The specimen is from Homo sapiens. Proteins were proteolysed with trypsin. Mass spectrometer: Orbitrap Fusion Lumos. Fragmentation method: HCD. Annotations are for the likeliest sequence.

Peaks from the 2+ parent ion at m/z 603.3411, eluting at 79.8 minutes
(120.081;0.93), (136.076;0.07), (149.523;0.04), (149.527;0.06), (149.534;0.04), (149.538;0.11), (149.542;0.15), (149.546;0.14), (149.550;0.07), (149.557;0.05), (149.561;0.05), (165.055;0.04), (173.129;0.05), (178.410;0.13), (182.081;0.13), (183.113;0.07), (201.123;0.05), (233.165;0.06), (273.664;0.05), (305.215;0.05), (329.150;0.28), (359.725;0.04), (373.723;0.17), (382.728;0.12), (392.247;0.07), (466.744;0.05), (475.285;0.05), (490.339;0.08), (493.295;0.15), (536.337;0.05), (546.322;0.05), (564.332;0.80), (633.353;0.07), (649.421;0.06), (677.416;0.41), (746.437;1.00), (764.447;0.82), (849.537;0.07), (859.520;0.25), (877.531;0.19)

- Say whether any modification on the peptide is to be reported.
  Yes. To report: a TMTpro tag on the N-terminus.

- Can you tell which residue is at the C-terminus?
  Tyrosine, written Y.

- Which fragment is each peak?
  y1 +Y 182.081, y2 +F 329.150, b1 +(+304.21)-S 392.247, b2 +T 493.295, b3 +A 564.332, b4 +I 677.416, b5 +S 764.447, b6 +L 877.531, b2-H2O 475.285, b3-H2O 546.322, b5-H2O 746.437, b6-H2O 859.520, a3 536.337, a4 649.421, a6 849.537, IS-CO internal 173.129, IS-H2O internal 183.113, IS internal 201.123, immonium F 120.081, immonium Y 136.076, intact tag 305.215

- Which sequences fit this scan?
  1. (+304.21)-STAISLFY (0.99)

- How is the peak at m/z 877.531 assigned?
  That's b6 at m/z 877.531, in other words the first 6 residues (STAISL), charge 1+.

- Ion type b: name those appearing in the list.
  b1, b2, b3, b4, b5 and b6.

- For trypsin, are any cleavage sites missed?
  The peptide contains none.